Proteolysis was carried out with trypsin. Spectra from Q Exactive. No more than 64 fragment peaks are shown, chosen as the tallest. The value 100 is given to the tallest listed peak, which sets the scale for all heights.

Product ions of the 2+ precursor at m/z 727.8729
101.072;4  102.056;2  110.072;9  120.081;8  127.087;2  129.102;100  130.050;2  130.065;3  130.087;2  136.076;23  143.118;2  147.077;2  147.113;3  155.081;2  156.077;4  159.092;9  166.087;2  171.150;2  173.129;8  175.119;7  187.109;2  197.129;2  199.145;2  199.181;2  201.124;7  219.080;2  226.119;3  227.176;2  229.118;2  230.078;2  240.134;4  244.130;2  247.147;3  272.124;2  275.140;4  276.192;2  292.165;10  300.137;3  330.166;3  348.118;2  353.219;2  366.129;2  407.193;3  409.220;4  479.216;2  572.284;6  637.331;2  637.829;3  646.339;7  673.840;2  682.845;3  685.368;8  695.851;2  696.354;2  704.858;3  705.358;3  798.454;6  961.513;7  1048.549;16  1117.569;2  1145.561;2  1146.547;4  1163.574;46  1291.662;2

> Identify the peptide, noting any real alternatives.
#1 YKDSYLLYSFR [confident, 99%]

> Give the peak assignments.
mz,ion
175.12,y1
409.22,y3
572.28,y4
685.37,y5
798.45,y6
961.51,y7
1048.55,y8
1163.57,y9
1291.66,y10
646.34,y10 2+
292.17,b2
407.19,b3
1145.56,y9-H2O
1146.55,y9-NH3
637.33,y10-H2O 2+
637.83,y10-NH3 2+
275.14,b2-NH3
199.18,int(LL-CO)
227.18,int(LL)
244.13,int(KD)
348.12,int(DSY-H2O)
366.13,int(DSY)
479.22,int(DSYL)
120.08,imm(F)
136.08,imm(Y)